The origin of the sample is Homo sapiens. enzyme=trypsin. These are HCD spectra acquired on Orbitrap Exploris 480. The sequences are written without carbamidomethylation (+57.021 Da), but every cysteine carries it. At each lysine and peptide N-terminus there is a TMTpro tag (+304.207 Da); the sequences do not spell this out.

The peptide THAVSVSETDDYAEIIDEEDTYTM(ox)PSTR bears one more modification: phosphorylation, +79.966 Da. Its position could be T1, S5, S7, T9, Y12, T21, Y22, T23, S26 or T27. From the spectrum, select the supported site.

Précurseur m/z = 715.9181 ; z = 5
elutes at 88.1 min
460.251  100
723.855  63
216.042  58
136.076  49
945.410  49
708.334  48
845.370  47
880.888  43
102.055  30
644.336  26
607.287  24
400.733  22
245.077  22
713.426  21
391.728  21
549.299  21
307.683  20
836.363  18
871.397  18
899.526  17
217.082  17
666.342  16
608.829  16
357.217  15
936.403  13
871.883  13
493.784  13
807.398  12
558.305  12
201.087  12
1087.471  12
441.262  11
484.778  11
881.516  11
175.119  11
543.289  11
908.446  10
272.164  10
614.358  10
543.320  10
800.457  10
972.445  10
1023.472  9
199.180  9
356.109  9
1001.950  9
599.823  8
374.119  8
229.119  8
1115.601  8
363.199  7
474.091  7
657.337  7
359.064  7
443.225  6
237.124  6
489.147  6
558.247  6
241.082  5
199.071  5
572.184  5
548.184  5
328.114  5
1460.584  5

Localization to Y12 is in line with b9^2 at 608.829, b10^2 at 666.342 and b11^2 at 723.855; localization to T9 is not. Compatible with b9^2 at 608.829, b10^2 at 666.342 and b11^2 at 723.855: Y12. Not compatible: S7. b5^2 at 400.733, b11^2 at 723.855 and b6 at 899.526: consistent with Y12, not with S5. Site: Y12. Peptide: THAVSVSETDDY(ph)AEIIDEEDTYTM(ox)PSTR.

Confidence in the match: 99%
Marked peaks:
175.119 → y1 +R
363.199 → y3 +ST
460.251 → y4 +P
607.287 → y5 +M(ox)
708.334 → y6 +T
871.397 → y7 +Y
972.445 → y8 +T
1087.471 → y9 +D
1460.584 → y12 +DEE
543.320 → b2 +TH
272.164 → b2^2
614.358 → b3 +A
307.683 → b3^2
713.426 → b4 +V
357.217 → b4^2
800.457 → b5 +S
400.733 → b5^2
899.526 → b6 +V
493.784 → b7^2 +S
1115.601 → b8 +E
558.305 → b8^2
608.829 → b9^2 +T
666.342 → b10^2 +D
723.855 → b11^2 +D
845.370 → b12^2 +Y(ph)
880.888 → b13^2 +A
945.410 → b14^2 +E
1001.950 → b15^2 +I
443.225 → y4-NH3
543.289 → y5-CH4SO
644.336 → y6-CH4SO
807.398 → y7-CH4SO
908.446 → y8-CH4SO
1023.472 → y9-CH4SO
391.728 → b5-H2O^2
881.516 → b6-H2O
441.262 → b6-H2O^2
484.778 → b7-H2O^2
549.299 → b8-H2O^2
599.823 → b9-H2O^2
657.337 → b10-H2O^2
836.363 → b12-H2O^2
871.883 → b13-H2O^2
936.403 → b14-H2O^2
199.071 → int SE-H2O
201.087 → int AE
217.082 → int SE
229.119 → int ID
245.077 → int DE
356.109 → int DEE-H2O
359.064 → int DY(ph)
374.119 → int DEE
474.091 → int DDY(ph)
489.147 → int DEED
102.055 → immonium E
136.076 → immonium Y
216.042 → immonium Y(ph)